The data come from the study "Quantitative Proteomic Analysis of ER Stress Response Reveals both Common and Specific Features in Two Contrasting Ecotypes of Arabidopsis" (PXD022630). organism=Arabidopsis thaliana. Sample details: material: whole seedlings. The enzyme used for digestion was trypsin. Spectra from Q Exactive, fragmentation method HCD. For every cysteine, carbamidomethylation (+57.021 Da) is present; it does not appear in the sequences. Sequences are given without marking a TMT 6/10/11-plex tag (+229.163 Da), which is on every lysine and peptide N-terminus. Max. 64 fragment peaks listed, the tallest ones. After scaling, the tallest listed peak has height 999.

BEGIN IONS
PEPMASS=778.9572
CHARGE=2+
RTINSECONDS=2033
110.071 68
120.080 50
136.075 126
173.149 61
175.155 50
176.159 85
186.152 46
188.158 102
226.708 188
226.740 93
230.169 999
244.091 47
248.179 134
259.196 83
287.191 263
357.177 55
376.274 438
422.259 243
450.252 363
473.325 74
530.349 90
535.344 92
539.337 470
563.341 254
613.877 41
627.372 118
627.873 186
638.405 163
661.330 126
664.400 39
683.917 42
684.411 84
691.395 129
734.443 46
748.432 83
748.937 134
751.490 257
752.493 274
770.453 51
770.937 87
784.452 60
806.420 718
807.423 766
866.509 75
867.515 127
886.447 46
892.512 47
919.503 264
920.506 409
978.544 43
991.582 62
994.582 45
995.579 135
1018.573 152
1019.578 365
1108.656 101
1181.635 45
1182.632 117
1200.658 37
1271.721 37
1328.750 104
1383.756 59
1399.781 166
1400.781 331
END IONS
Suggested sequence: GYLQDLVYK (99%)
Mods: only the fixed ones
Theoretical neutral mass: 1555.9016 Da
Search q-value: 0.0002
Observed mass: 1555.900 Da
Stretches of unproven order: none
Ion assignments: 376.274 -> y1, 539.337 -> y2, 638.405 -> y3, 751.490 -> y4, 866.509 -> y5, 994.582 -> y6, 287.191 -> b1, 450.252 -> b2, 563.341 -> b3, 691.395 -> b4, 806.420 -> b5, 919.503 -> b6, 1018.573 -> b7, 1181.635 -> b8, 259.196 -> a1, 422.259 -> a2, 535.344 -> a3, 244.091 -> internal QD, 357.177 -> internal LQD, 136.075 -> Y immonium, 230.169 -> tag ion